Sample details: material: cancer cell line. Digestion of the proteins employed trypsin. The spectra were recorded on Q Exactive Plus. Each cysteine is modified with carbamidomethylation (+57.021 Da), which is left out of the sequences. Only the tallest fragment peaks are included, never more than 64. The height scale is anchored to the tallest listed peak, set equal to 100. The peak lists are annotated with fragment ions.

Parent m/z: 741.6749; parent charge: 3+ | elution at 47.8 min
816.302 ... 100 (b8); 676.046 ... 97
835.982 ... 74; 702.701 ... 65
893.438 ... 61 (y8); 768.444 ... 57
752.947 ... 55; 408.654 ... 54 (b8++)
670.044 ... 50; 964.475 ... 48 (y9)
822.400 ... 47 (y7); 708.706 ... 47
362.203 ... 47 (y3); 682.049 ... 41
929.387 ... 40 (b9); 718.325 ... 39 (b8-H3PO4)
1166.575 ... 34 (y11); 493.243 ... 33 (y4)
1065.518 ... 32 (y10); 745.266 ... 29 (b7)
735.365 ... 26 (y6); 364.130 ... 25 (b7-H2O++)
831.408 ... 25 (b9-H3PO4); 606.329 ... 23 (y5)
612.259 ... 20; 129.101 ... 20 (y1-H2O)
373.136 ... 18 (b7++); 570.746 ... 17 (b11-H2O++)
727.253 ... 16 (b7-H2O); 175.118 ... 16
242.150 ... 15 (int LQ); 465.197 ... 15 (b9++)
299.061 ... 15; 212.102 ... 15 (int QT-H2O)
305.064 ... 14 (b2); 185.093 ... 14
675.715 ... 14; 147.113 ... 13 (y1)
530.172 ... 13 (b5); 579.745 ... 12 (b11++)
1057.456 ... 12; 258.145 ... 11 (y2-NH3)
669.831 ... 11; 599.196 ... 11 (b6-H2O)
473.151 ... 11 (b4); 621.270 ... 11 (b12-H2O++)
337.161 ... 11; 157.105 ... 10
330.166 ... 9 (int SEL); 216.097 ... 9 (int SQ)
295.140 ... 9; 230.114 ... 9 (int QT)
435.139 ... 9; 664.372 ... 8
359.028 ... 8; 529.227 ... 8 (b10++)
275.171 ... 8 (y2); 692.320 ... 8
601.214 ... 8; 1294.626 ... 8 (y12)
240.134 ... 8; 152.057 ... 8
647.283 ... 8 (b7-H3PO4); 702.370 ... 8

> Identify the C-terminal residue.
Lysine, i.e. K.

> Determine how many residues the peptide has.
Number of residues: 21.

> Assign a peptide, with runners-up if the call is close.
HS[Phospho]PAGSQALQTTAASELMSQK
Match confidence: 99%